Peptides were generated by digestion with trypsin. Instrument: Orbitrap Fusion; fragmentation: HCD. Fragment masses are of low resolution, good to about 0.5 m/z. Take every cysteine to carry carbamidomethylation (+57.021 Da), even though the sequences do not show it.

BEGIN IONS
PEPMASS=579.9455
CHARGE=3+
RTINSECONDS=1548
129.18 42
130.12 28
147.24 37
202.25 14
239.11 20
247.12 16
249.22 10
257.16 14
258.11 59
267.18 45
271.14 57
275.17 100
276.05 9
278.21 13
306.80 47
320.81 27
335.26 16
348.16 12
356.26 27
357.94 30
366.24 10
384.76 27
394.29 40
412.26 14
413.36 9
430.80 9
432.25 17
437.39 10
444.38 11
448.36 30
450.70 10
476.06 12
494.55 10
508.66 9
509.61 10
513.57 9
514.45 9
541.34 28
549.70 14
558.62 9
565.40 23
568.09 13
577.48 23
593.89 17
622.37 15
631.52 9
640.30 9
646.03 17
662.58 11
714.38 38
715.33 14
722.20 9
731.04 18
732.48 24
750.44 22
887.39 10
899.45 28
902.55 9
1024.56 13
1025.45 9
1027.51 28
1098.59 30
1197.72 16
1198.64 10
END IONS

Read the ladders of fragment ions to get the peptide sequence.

The precursor ion at m/z 579.9455 carries charge 3+, so its neutral mass is 1736.815 Da.

The y-ion series, read from the C-terminus, with a start of 19.018 (water plus a proton):
y1 147.24: +128.22 = K/Q
y2 278.21: +130.97 = M
y3 335.26: +57.05 = G
y4 448.36: +113.10 = L/I
y5 577.48: +129.12 = E
y6 714.38: +136.90 = H
y8 899.45: +185.07 = a gap that may be A + N, or G + K/Q (this step gives no order)
y 1027.51: +128.06 = a gap that may be K/Q, or A + G (this step gives no order)
y 1098.59: +71.08 = A
y 1197.72: +99.13 = V
From the final y ion to the full peptide (MH+): 540.10 = a gap that this step does not resolve

For the b series, read from the N-terminus and start from a proton (1.007):
b2 275.17: +274.16 = a gap that may be C(+57.02) + N, or H + H (this step gives no order)
b3 412.26: +137.09 = H
b5 640.30: +228.04 = a gap that may be D + L/I, or E + V, or M + P, or N + N (this step gives no order)
b 1024.56: +384.26 = a gap that this step does not resolve

From b 412.26, y 1197.72 and the neutral mass: 128.85 = E

These steps get as far as {274.16}HEVA{128.06}{185.07}HELGM(K/Q), leaving the gaps open. Read L as L or I.

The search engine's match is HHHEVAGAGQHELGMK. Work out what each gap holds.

HH weighs 274.118, for the gap of 274.16.
GA weighs 128.059, for the gap of 128.06.
GQ weighs 185.080, for the gap of 185.07.
The whole peptide comes to 1736.817 Da, against 1736.815 measured.

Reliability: 99%
Fragment annotation: b2 = 275.17 | b4++ = 271.14 | y1-H2O = 129.18 | y6 = 714.38 | y1 = 147.24 | y4 = 448.36 | y6++ = 357.94 | y11 = 1098.59 | y8 = 899.45 | y10 = 1027.51 | b5++ = 320.81 | b6++ = 356.26 | b7++ = 384.76 | y14++ = 732.48 | y5 = 577.48 | b7-H2O = 750.44 | b14++ = 731.04 | b12++ = 646.03 | y12 = 1197.72 | a2 = 247.12 | y3 = 335.26 | b5-H2O = 622.37 | b3 = 412.26 | y11++ = 549.70 | b2-H2O = 257.16 | y6 M+1 = 715.33 | b10 = 1024.56 | y2 = 278.21 | y12 M+1 = 1198.64 | b10 M+1 = 1025.45 | y10++ = 514.45 | b5 = 640.30